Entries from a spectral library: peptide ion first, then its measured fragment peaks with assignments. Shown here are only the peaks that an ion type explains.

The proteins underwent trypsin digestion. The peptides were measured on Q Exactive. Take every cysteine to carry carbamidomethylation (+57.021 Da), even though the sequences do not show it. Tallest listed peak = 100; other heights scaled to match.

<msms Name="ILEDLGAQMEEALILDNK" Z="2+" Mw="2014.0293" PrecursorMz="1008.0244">
<mass>143.118 147.113 171.113 199.181 200.104 201.123 227.176 229.119 242.150 243.134 245.077 261.156 340.150 342.203 356.218 357.177 358.161 376.183 415.182 443.250 471.245 489.267 556.333 584.328 602.351 715.435 786.471 840.449 915.515 1044.556 1175.602 1285.644 1286.630 1300.606 1303.654 1374.695 1431.713 1659.827</mass>
<I>6 26 4 100 5 5 70 15 8 16 16 56 5 15 13 5 55 29 6 6 52 74 5 5 38 16 18 4 6 7 31 7 17 4 16 16 37 4</I>
<ann>"int LG-CO" "y(1)" "int LG" "a(2)" "int AQ" "int DL-CO" "b(2)" "int DL" "int LGA" "int LE" "int ED" "y(2)" "int LED-H2O" "int ILD" "b(3)" "int DLGA" "int LED" "y(3)" "int EDLG" "a(4)" "b(4)" "y(4)" "a(5)" "b(5)" "y(5)" "y(6)" "y(7)" "b(8)" "y(8)" "y(9)" "y(10)" "y(11)-H2O" "y(11)-NH3" "b(12)" "y(11)" "y(12)" "y(13)" "y(15)"</ann>
</msms>
Posterior probability: 0.99

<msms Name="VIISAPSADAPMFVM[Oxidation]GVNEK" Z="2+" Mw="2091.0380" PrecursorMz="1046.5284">
<mass>185.165 213.160 256.129 258.145 326.243 371.156 373.172 390.198 395.265 442.194 466.302 539.247 546.289 629.325 693.323 792.394 939.462 1103.554 1167.556 1174.592 1238.589 1353.616 1544.737 1608.741</mass>
<I>59 100 6 12 15 20 5 5 16 14 14 14 14 7 14 14 7 22 34 6 14 5 29 43</I>
<ann>"a(2)" "b(2)" "int SAP" "y(2)-H2O" "b(3)" "int PSAD" "y(3)-NH3" "y(3)" "b(4)-H2O" "int PSADA" "b(5)-H2O" "int PSADAP" "y(5)" "y(6)-CH4SO" "y(6)" "y(7)" "y(8)" "y(10)-CH4SO" "y(10)" "y(11)-CH4SO" "y(11)" "y(12)" "y(15)-CH4SO" "y(15)"</ann>
</msms>
Posterior probability: 0.99

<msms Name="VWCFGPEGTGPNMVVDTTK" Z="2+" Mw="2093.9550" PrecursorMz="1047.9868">
<mass>147.113 155.082 159.092 199.108 227.103 230.151 248.160 258.160 280.112 284.124 286.155 308.106 319.122 347.117 349.208 365.128 418.191 442.194 446.186 446.224 464.235 551.207 563.304 622.281 650.276 662.372 793.412 1004.508 1061.530 1162.578 1201.590 1219.598 1330.630 1348.641 1427.679 1445.693 1484.701 1502.714 1649.786</mass>
<I>18 7 29 5 16 3 19 37 32 16 100 17 8 18 19 30 4 3 67 4 46 3 38 3 8 21 4 27 54 21 4 43 3 4 5 46 5 45 19</I>
<ann>"y(1)" "int GP" "immonium W" "int PE-CO" "int PE" "y(2)-H2O" "y(2)" "a(2)" "int CF-CO" "int GPE" "b(2)" "int CF" "int WC-CO" "int WC" "y(3)" "int CFG" "a(3)" "int PEGTG" "b(3)" "y(4)-H2O" "y(4)" "int WCFG" "y(5)" "a(5)" "b(5)" "y(6)" "y(7)" "y(9)" "y(10)" "y(11)" "y(12)-H2O" "y(12)" "y(13)-H2O" "y(13)" "y(14)-H2O" "y(14)" "y(15)-H2O" "y(15)" "y(16)"</ann>
</msms>
Posterior probability: 0.99

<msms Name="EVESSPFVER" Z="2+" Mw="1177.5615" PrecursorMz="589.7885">
<mass>84.045 102.055 112.087 175.119 189.087 199.071 201.123 211.108 217.082 217.134 229.118 245.128 304.161 324.179 340.150 344.197 358.161 403.230 550.298 630.324 647.351 734.383 821.415 932.446 950.458</mass>
<I>25 57 2 34 3 13 100 44 7 7 24 8 16 3 15 2 2 11 9 2 80 22 51 7 50</I>
<ann>"immonium E-H2O" "a(1)" "immonium R-NH3" "y(1)" "int ES-CO" "int ES-H2O" "a(2)" "b(2)-H2O" "int ES" "int PF-CO" "b(2)" "int PF" "y(2)" "y(5)^2" "b(3)-H2O" "int PFV" "b(3)" "y(3)" "y(4)" "y(5)-NH3" "y(5)" "y(6)" "y(7)" "y(8)-H2O" "y(8)"</ann>
</msms>
Posterior probability: 0.99

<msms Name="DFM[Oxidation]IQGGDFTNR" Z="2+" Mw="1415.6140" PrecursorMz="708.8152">
<mass>101.072 120.081 175.119 235.108 263.103 346.140 390.211 392.127 410.138 537.279 766.349 876.395 877.381 894.409 1007.493</mass>
<I>8 34 13 37 11 12 8 10 100 27 89 9 34 77 70</I>
<ann>"immonium Q" "immonium F" "y(1)" "a(2)" "b(2)" "b(3)-CH4SO" "y(3)" "b(3)-H2O" "b(3)" "y(4)" "y(7)" "y(8)-H2O" "y(8)-NH3" "y(8)" "y(9)"</ann>
</msms>
Posterior probability: 0.99